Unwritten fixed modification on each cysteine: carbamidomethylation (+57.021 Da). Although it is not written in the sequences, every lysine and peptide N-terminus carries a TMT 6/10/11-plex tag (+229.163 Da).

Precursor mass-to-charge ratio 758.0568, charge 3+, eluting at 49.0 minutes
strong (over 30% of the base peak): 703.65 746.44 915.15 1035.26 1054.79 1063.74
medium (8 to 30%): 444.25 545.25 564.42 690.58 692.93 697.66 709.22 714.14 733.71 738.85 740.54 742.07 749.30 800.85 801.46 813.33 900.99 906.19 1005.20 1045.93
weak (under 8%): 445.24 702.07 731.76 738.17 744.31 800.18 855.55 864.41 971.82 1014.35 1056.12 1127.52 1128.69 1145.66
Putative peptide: VQGEAVSNIQENTQTPTVQ
Conf.: fairly high, 90%
Modifications: only the fixed ones | Formula: C92[13C]4H159N26[15N]O36 | Calculated monoisotopic mass: 2271.1546 Da | Error: -2.6 ppm | Intensity explained: 53% | Measured neutral mass: 2271.149 Da | Peptide ends: one end was not made by the enzyme | Residues whose order the peaks leave open: V1-A5, S7-I9, Q10-E11, N12-T13, P16-V18
Fragment assignments: y4 = 444.25, y4 isotope = 445.24, y5 = 545.25, b9++ = 564.42, b11++ = 692.93, b5 = 714.14, b13++ = 800.85, b6 = 813.33, b14-H2O++ = 855.55, b14++ = 864.41, b15-H2O++ = 906.19, b15++ = 915.15, b17-H2O++ = 1005.20, b18-H2O++ = 1054.79, b18++ = 1063.74, y10 = 1145.66

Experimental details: The biological material was derived from Homo sapiens. Conditions of this sample: strain: HEK293T; material: cells; extract: phosphopeptide enrichment (Fe-NTA); fraction: 5. Enzyme: trypsin. Instrument: Orbitrap Fusion Lumos, CID. The fragment scans are low resolution (about ±0.5 m/z).